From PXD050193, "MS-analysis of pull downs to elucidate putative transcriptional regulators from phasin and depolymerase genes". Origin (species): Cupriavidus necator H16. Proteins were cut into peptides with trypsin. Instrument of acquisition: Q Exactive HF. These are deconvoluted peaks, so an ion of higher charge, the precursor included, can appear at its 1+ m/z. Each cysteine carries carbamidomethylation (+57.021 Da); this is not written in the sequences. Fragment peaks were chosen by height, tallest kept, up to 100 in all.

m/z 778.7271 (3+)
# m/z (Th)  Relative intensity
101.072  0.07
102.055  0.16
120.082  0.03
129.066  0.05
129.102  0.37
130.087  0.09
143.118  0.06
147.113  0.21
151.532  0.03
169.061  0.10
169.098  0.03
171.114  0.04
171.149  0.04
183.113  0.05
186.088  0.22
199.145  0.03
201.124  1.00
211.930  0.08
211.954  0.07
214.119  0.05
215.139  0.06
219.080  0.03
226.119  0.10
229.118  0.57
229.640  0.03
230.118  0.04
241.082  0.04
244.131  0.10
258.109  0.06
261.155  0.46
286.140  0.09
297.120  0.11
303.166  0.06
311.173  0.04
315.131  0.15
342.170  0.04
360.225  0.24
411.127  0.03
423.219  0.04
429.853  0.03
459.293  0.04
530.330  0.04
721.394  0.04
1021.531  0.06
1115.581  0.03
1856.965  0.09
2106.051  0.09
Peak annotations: 101.07 [immonium Q]; 102.06 [immonium E]; 129.10 [y1-H2O+]; 130.09 [y1-NH3+]; 143.12 [internal AV-CO]; 147.11 [y1+]; 171.11 [internal AV]; 171.15 [internal VV-CO]; 186.09 [internal GQ]; 199.15 [internal VV]; 201.12 [a2+]; 214.12 [internal VN]; 219.08 [internal M[Oxidation]A]; 229.12 [b2+]; 244.13 [y2-NH3+]; 258.11 [internal QE]; 261.16 [y2+]; 286.14 [b3+]; 297.12 [internal EGQ-H2O]; 315.13 [internal EGQ]; 360.23 [y3+]; 459.29 [y4+]; 530.33 [y5+]; 2106.05 [y18+]
Candidate: VEGQELLVM[Oxidation]REEDIM[Oxidation]AVVNK
Posterior probability: 90%
Mass error: -0.5 ppm | Intensity explained: 79% | Backbone bonds with an ion: 7 of 19 | Residues whose order the peaks leave open: V1-E2, Q4-M15